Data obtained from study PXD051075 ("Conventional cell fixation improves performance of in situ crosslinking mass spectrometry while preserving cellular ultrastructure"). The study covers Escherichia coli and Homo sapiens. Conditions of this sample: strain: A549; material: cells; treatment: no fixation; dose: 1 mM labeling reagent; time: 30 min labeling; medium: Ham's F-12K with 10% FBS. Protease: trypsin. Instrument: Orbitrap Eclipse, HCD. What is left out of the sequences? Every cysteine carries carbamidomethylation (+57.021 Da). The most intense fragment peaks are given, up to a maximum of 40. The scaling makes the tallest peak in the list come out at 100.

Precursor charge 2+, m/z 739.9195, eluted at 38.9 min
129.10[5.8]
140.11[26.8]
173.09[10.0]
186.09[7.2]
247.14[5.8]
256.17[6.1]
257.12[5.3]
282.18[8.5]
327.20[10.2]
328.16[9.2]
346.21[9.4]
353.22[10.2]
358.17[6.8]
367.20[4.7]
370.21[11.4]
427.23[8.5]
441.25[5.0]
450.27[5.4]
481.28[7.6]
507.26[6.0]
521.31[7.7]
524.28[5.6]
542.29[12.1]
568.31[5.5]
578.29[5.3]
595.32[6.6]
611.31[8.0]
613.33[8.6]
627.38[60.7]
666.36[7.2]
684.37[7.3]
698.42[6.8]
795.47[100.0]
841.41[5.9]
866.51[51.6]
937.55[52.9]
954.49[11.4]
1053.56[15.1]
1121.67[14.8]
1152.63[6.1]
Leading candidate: ATGQK(prop)AAPAPK(prop)AQK (0.90)
Modified residues: propionylation on K5 and propionylation on K11 | Theoretical neutral mass: 1477.8253 Da | Cleavages seen: 8 of 13 | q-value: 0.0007 | Source protein: Large ribosomal subunit protein eL14 (RPL14, P50914) | Residues: 183-196
Ions assigned:
129.10[5.8] <y1-H2O>
140.11[26.8] <?>
173.09[10.0] <b2>
186.09[7.2] <int GQ>
247.14[5.8] <?>
256.17[6.1] <int K(prop)A>
257.12[5.3] <?>
282.18[8.5] <int PK(prop)>
327.20[10.2] <int K(prop)AA>
328.16[9.2] <?>
346.21[9.4] <y3>
353.22[10.2] <int APK(prop)>
358.17[6.8] <b4>
367.20[4.7] <?>
370.21[11.4] <int GQK(prop)>
427.23[8.5] <?>
441.25[5.0] <int GQK(prop)A>
450.27[5.4] <int PAPK(prop)>
481.28[7.6] <int PK(prop)AQ>
507.26[6.0] <?>
521.31[7.7] <int PAPK(prop)A>
524.28[5.6] <b5-H2O>
542.29[12.1] <b5>
568.31[5.5] <?>
578.29[5.3] <?>
595.32[6.6] <b6-H2O>
611.31[8.0] <?>
613.33[8.6] <b6>
627.38[60.7] <y5>
666.36[7.2] <b7-H2O>
684.37[7.3] <b7>
698.42[6.8] <y6>
795.47[100.0] <y7>
841.41[5.9] <?>
866.51[51.6] <y8>
937.55[52.9] <y9>
954.49[11.4] <?>
1053.56[15.1] <?>
1121.67[14.8] <y10>
1152.63[6.1] <?>